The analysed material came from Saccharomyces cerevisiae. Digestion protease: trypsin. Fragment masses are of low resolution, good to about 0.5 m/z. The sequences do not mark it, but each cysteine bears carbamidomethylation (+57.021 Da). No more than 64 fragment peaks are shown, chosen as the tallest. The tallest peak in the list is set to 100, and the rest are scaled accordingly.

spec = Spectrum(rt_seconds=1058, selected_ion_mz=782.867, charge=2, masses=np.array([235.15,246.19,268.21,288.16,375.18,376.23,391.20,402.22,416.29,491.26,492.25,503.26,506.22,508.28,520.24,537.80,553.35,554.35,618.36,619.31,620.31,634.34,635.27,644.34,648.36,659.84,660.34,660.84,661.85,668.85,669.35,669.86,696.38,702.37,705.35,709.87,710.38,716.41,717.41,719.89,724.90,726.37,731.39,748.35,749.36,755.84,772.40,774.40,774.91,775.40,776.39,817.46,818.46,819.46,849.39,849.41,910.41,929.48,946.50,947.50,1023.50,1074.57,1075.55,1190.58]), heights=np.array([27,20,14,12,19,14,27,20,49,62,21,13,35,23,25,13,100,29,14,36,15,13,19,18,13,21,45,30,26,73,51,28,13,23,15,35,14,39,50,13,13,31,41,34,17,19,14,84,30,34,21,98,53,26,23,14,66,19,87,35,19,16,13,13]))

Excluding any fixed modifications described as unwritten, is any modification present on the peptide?
Modifications to report: none.

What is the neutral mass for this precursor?
It is 1563.719 Da, since (m/z − 1.00728) × 2 gives that value.

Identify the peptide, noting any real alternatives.
1. LDFDQETYHIGVQ - 99%

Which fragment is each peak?
246.19  y(2) +VQ
416.29  y(4) +IG
553.35  y(5) +H
716.41  y(6) +Y
817.46  y(7) +T
946.50  y(8) +E
1074.57  y(9) +Q
537.80  y(9)++
668.85  y(11)++ +FD
726.37  y(12)++ +D
376.23  b(3) +LDF
491.26  b(4) +D
619.31  b(5) +Q
748.35  b(6) +E
849.39  b(7) +T
709.87  b(12)++
929.48  y(8)-NH3
492.25  b(4) M+1
554.35  y(5) M+1
620.31  b(5) M+1
749.36  b(6) M+1
818.46  y(7) M+1
947.50  y(8) M+1
1075.55  y(9) M+1

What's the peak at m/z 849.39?
The peak at m/z 849.39 is assigned to b(7), which represents the first 7 residues (LDFDQET), charge 1+.

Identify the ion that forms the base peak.
The peak at m/z 553.35 is assigned to y(5), which represents the last 5 residues (HIGVQ), charge 1+.